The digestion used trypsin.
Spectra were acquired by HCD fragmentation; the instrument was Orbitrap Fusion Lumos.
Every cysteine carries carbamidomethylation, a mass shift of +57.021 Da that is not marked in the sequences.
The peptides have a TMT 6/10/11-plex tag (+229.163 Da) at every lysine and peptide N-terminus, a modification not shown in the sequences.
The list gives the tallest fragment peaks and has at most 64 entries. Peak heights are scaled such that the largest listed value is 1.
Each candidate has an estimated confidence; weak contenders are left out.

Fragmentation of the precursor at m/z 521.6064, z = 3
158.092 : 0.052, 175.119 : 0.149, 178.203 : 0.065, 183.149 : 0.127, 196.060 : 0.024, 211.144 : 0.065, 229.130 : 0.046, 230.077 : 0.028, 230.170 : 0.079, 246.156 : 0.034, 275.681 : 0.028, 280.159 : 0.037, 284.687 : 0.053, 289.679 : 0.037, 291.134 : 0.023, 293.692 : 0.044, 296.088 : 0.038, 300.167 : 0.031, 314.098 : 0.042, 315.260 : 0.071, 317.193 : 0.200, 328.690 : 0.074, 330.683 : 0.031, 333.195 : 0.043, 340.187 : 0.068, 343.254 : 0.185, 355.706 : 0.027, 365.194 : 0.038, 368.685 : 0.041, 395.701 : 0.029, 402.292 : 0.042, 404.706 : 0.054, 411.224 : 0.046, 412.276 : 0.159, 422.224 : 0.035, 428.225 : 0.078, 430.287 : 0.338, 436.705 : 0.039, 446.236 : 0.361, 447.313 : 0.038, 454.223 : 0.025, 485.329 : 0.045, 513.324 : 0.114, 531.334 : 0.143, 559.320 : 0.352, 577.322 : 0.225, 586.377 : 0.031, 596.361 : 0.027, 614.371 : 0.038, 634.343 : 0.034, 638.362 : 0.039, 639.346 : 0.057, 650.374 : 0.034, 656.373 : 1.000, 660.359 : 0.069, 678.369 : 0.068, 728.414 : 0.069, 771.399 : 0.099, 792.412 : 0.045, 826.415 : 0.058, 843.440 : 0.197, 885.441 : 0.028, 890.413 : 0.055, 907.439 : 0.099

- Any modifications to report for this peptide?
  Yes, record oxidation on M3.

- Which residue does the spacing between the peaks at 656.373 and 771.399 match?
  The residue mass of aspartate (D) is 115.027, which matches the gap of 115.026.

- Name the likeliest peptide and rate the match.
  LSM(ox)TNDPLEAAR
Estimated probability: 0.99

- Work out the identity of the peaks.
  y6 656.37
y4 446.24
y5 559.32
b2 430.29
b3 577.32
y3 317.19
b6-CH4SO 843.44
b1 343.25
b2-H2O 412.28
y1 175.12
internal-PL-CO 183.15
b3-CH4SO 513.32
b6 907.44
y7 771.40
whole tag 230.17
y4-H2O 428.23
y6^2+ 328.69
a1 315.26
b4-H2O 660.36
b5-CH4SO 728.41
internal-PLE 340.19
b4 678.37
internal-PL 211.14
y6-NH3 639.35
b6-NH3 890.41
y1-NH3 158.09
y2-NH3 229.13
internal-PLEA 411.22
b5 792.41
a2 402.29
y6-H2O 638.36
b4-CH4SO 614.37
y2 246.16
a4 650.37
y3-NH3 300.17
internal-ND 230.08
y8 885.44